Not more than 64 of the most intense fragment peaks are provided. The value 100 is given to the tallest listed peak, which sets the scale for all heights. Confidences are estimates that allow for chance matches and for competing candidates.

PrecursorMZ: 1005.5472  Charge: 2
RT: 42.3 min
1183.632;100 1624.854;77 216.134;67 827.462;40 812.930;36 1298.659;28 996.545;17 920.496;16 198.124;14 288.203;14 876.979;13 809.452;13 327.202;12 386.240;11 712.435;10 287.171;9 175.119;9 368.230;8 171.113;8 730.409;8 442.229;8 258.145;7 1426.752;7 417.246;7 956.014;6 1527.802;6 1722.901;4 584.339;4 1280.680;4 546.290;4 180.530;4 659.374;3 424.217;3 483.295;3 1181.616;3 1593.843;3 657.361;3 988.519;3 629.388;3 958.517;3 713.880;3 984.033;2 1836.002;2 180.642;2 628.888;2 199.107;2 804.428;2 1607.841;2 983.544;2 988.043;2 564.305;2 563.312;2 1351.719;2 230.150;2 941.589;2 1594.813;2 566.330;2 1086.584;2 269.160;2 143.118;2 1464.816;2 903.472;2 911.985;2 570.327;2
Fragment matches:
* 143.118 = a2
* 171.113 = b2
* 175.119 = y1
* 198.124 = internal SK-H2O
* 199.107 = internal PT
* 216.134 = internal SK
* 230.150 = a3
* 258.145 = b3
* 269.160 = internal ASK-H2O
* 287.171 = internal ASK
* 288.203 = y2
* 327.202 = internal KPT
* 368.230 = b4-H2O
* 386.240 = b4
* 417.246 = y3
* 442.229 = internal PTKD
* 483.295 = b5
* 546.290 = y4
* 566.330 = b6-H2O
* 584.339 = b6
* 659.374 = y5
* 712.435 = b7
* 713.880 = y12++
* 730.409 = y6
* 809.452 = b8-H2O
* 812.930 = y14++
* 827.462 = b8
* 876.979 = y15++
* 911.985 = y16-NH3++
* 920.496 = y16++
* 956.014 = y17++
* 958.517 = y8
* 996.545 = precursor-H2O++
* 1086.584 = y9
* 1181.616 = b11
* 1183.632 = y10
* 1280.680 = b12
* 1298.659 = y11
* 1351.719 = b13
* 1426.752 = y12
* 1464.816 = b14
* 1527.802 = y13
* 1593.843 = b15
* 1607.841 = y14-NH3
* 1624.854 = y14
* 1722.901 = b16
Top candidate: VASKPTKDPQEVALEEIR
Confidence in the match: high, 99%
Calculated mass: 2009.0793 Da | Mass error: +0.3 ppm | Matched intensity: 93% | Bond coverage: 17 of 17 | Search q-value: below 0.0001 | Order taken from the database: none

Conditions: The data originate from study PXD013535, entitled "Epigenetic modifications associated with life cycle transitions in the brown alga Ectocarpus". Taxonomy: Ectocarpus siliculosus. Digest: trypsin. These are HCD spectra acquired on Q Exactive HF-X.